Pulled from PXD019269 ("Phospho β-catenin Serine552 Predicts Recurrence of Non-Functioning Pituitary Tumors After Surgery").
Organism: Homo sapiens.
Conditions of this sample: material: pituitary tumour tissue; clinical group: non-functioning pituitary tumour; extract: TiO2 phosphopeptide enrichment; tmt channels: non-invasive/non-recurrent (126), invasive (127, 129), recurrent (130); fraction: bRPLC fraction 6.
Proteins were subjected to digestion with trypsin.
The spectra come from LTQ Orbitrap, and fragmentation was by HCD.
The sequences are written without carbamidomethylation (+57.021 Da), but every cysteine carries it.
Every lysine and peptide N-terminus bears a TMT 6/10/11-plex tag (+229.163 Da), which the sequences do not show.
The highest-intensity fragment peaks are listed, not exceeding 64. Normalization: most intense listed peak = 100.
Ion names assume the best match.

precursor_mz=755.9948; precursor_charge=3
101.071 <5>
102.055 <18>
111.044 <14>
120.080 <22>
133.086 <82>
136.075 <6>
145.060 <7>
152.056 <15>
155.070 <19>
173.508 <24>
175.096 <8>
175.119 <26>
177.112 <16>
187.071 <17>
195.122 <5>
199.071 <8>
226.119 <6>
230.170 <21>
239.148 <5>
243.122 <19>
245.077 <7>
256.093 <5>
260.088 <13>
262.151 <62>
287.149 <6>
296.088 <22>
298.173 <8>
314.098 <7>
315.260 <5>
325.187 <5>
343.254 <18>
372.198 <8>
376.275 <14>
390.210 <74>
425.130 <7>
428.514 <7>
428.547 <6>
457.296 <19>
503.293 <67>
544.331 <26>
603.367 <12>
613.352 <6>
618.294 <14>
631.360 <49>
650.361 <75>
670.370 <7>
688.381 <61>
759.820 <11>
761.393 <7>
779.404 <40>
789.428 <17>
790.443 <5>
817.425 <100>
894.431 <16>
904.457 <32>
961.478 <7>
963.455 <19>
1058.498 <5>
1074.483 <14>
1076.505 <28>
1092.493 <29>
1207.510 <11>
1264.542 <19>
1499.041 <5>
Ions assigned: 175.119 = y1 +R, 262.151 = y2 +S, 390.210 = y3 +Q, 503.293 = y4 +L, 650.361 = y5 +F, 779.404 = y6 +E, 894.431 = y7 +D, 343.254 = b1 +I, 457.296 = b2 +N, 544.331 = b3 +S, 631.360 = b4 +S, 688.381 = b5 +G, 817.425 = b6 +E, 904.457 = b7 +S, 961.478 = b8 +G, 1076.505 = b9 +D, 372.198 = y3-H2O, 761.393 = y6-H2O, 963.455 = y8-H3PO4, 1092.493 = y9-H3PO4, 1264.542 = y11-H3PO4, 613.352 = b4-H2O, 670.370 = b5-H2O, 1058.498 = b9-H2O, 315.260 = a1, 603.367 = a4, 789.428 = a6, 145.060 = internal SG, 187.071 = internal GE, 245.077 = internal DE, 260.088 = internal SGD, 101.071 = imm(Q), 102.055 = imm(E), 120.080 = imm(F), 230.170 = cleaved tag
Plausible peptides:
- INSSGESGDES[+79.9663]DEFLQSR | almost certain, 99%
Modified residues: phosphorylation on S11; Molecular formula: C86[13C]4H142N24[15N]O41P; Theoretical neutral mass: 2264.9637 Da; Precursor mass error: -0.5 ppm; Backbone bonds with an ion: 16 of 17; From protein: Eukaryotic translation initiation factor 5B (EIF5B, O60841); Protein positions: 180-197